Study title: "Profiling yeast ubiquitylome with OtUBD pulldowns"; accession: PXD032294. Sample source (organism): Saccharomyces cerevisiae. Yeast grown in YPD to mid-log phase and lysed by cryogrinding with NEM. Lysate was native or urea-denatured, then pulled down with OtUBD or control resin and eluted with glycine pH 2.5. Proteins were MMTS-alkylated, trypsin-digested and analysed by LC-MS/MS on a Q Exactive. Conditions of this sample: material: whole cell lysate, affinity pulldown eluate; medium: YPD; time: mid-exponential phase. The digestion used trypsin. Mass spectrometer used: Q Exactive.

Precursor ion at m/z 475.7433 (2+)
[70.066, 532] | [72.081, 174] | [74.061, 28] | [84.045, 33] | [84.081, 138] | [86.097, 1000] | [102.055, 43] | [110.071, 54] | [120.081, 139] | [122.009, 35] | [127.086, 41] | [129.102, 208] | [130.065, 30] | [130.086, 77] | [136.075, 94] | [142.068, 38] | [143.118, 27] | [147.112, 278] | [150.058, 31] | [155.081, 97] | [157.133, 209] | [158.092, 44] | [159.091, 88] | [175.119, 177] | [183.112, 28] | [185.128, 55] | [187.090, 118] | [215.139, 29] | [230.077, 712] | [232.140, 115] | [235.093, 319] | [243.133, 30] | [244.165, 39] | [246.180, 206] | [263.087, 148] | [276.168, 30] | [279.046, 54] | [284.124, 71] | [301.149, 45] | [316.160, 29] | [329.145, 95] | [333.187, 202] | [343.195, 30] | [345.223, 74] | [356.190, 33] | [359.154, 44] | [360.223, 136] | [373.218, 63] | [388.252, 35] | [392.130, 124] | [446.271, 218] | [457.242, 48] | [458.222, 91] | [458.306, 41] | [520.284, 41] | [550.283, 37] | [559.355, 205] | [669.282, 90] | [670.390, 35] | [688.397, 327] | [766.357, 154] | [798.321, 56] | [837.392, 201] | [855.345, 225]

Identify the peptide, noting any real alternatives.
LC[+45.9877]ELIGTR
How sure: firm

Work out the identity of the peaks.
T immonium (74.061); E-H2O immonium (84.045); L/I immonium (86.097); E immonium (102.055); y1-NH3 (158.092); y1 (175.119); a2 (235.093); b2 (263.087); y2 (276.168); y3-NH3 (316.160); y3 (333.187); b3 (392.130); y4 (446.271); y5 (559.355); y6-H2O (670.390); y6 (688.397); y7 (837.392)

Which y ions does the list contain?
y1, y2, y3, y4, y5, y6 and y7.

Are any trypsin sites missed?
Missed cleavages: none.

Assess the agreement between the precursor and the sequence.
Error in ppm: -0.5 (calculated m/z 475.7435).